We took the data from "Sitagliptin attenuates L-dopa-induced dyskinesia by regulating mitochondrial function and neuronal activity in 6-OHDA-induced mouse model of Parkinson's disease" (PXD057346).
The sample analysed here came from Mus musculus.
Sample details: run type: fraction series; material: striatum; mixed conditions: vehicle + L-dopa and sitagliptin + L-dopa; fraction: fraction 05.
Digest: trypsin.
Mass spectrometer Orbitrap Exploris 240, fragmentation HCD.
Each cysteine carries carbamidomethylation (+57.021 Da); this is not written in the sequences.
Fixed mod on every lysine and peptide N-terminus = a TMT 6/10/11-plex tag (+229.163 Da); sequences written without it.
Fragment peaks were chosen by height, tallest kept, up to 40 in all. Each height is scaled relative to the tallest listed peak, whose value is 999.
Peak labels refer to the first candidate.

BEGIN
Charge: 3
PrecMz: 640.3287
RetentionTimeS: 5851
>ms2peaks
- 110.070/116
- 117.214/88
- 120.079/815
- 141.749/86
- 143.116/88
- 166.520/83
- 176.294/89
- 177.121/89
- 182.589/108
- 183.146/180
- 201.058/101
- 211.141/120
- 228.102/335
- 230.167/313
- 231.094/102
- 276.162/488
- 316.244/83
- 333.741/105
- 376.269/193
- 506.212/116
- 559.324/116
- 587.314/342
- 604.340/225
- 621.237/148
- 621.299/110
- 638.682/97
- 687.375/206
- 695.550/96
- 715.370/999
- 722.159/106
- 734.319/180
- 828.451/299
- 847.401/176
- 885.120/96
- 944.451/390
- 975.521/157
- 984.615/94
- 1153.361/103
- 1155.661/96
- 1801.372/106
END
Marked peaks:
  276.162 y2
  506.212 y4
  621.237 y5
  734.319 y6
  847.401 y7
  944.451 y8
  587.314 b3
  715.370 b4
  828.451 b5
  975.521 b6
  559.324 a3
  687.375 a4
  183.146 PL-CO internal
  211.141 PL internal
  120.079 imm(F)
  230.167 intact tag
Sequences that fit:
#1 VEEQLFPLIDDDTR (confident, 99%)
Theoretical neutral mass: 1917.9887 Da; Mass error: -12.7 ppm; Intensity explained: 64%; Bond coverage: 9 of 13; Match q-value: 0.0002; Precursor neutral mass: 1917.964 Da; Order not shown by the fragments: V1-E3, T13-R14